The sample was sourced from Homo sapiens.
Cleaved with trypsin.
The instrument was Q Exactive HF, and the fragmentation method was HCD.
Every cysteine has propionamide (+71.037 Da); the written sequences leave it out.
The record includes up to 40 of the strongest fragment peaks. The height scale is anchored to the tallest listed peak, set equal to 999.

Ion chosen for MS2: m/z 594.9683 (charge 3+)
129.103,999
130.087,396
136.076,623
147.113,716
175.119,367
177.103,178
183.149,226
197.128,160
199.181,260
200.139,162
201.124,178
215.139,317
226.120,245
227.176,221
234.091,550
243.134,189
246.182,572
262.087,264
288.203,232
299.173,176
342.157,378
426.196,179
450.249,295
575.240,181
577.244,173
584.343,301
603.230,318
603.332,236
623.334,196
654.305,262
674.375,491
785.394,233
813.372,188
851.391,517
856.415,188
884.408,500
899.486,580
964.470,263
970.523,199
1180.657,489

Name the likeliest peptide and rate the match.
SCFGHPLAPQALEDVK (prob. 99%)

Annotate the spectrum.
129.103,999 y1-H2O
130.087,396 y1-NH3
136.076,623 n/a
147.113,716 y1
175.119,367 n/a
177.103,178 n/a
183.149,226 n/a
197.128,160 n/a
199.181,260 n/a
200.139,162 n/a
201.124,178 n/a
215.139,317 internal LE-CO
226.120,245 internal PQ
227.176,221 n/a
234.091,550 a2
243.134,189 internal LE
246.182,572 y2
262.087,264 b2
288.203,232 n/a
299.173,176 n/a
342.157,378 internal FGH
426.196,179 n/a
450.249,295 y8++
575.240,181 a5
577.244,173 n/a
584.343,301 n/a
603.230,318 b5
603.332,236 y5
623.334,196 n/a
654.305,262 internal PQALED
674.375,491 y6
785.394,233 n/a
813.372,188 b7
851.391,517 n/a
856.415,188 a8
884.408,500 b8
899.486,580 y8
964.470,263 n/a
970.523,199 y9
1180.657,489 y11

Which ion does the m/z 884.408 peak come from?
m/z 884.408 is labelled b8, which refers to the first 8 residues (SCFGHPLA), charge 1+.

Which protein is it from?
Mitochondrial Rho GTPase 2 (RHOT2, Q8IXI1), residues 215 to 230.